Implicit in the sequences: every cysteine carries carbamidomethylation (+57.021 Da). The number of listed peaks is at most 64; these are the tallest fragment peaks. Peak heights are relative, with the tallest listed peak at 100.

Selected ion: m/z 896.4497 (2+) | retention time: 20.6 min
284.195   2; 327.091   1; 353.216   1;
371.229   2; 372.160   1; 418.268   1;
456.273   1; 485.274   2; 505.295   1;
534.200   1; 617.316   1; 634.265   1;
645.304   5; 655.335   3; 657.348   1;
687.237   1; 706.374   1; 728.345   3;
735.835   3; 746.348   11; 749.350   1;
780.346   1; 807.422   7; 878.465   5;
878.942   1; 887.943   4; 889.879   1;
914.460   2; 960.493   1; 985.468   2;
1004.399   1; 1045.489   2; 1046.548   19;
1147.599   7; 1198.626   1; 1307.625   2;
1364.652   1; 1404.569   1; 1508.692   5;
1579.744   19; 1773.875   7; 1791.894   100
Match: LVASGGCTPAATSNSGTLK [very high, 99%]
Formula: C73H126N22O28S
Theoretical neutral mass: 1790.8833 Da
Cleavages seen: 12 of 18
Source protein: Por secretion system C-terminal sorting domain-containing protein (SAMN05444388_11226, A0A1M5TSI8)
Protein positions: 813-831
Measured neutral mass: 1790.885 Da
Order taken from the database: L1-V2, P9-A10, S13-N14, G16-K19
Fragment matches:
y4	418.268
y5 +S	505.295
y7 +SN	706.374
y8 +T	807.422
y9 +A	878.465
y11 +PA	1046.548
y12 +T	1147.599
y13 +C	1307.625
y14 +G	1364.652
y16 +SG	1508.692
y17 +A	1579.744
b3 +LVA	284.195
b4 +S	371.229
b6 +GG	485.274
b7 +C	645.304
b8 +T	746.348
b11 +PAA	985.468
b4-18	353.216
b8-18	728.345
p-17^2	887.943
p	1791.894

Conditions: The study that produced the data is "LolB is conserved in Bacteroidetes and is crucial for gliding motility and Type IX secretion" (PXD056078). Taxon: Flavobacterium johnsoniae. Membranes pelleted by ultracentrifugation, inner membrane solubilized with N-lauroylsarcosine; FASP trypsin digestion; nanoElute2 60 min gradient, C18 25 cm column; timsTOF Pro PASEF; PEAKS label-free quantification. Proteolytic enzyme: trypsin. Acquisition was done on timsTOF Pro.